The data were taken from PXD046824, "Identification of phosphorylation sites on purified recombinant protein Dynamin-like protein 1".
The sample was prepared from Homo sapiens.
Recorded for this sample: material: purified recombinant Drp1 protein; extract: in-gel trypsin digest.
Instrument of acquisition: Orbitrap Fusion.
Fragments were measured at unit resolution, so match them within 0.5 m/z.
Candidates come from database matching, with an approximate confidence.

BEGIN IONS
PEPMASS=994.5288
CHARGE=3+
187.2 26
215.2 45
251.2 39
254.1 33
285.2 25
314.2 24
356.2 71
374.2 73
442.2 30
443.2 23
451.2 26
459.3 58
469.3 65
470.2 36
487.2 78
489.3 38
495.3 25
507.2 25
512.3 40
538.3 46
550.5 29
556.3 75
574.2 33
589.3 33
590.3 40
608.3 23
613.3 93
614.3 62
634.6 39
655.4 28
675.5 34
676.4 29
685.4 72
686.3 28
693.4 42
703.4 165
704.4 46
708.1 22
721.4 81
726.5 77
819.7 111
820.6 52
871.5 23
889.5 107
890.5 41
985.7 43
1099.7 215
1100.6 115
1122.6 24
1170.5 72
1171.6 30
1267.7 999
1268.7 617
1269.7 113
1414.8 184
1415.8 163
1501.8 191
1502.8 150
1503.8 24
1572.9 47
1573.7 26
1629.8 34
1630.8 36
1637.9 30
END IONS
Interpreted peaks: none made
What it could be: unknown